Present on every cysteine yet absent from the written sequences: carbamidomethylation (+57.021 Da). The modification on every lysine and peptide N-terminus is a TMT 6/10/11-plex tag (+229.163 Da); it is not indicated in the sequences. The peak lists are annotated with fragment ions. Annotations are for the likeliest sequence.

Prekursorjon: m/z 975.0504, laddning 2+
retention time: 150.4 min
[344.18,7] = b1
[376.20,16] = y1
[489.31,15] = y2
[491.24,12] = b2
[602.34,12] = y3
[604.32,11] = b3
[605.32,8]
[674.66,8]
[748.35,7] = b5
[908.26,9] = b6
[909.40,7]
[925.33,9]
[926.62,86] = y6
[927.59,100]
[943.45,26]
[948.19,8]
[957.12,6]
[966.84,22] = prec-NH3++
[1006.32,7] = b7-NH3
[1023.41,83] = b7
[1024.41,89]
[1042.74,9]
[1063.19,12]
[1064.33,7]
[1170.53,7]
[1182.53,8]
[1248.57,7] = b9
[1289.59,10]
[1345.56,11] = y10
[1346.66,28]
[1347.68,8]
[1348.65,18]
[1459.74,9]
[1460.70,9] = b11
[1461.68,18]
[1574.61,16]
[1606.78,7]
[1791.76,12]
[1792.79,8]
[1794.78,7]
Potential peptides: {"NFLGSCDPQVILK": 0.99}
Modifications: only the fixed ones
Elemental formula: C82[13C]8H147N19[15N]2O24S
Theoretical neutral mass: 1948.0858 Da
Precursor mass error: +0.2 ppm
Explained intensity: 41%
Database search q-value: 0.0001
Protein's organism: Homo sapiens
Stretches of unproven order: G4-S5, P8-Q9

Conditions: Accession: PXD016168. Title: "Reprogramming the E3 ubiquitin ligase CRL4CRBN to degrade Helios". The biological material was derived from Homo sapiens. Sample conditions: run type: fraction series; strain: Jurkat; material: cells; health: T-cell acute lymphoblastic leukemia cell line; time: 4 hours; tmt channels: vehicle (DMSO) x3, ALV1 1 µM, ALV2 1 µM; fraction: 6. The digest was prepared with trypsin. Peptides were fragmented with CID and the spectra were recorded on Orbitrap Fusion Lumos. Fragment m/z values are accurate only to about 0.5.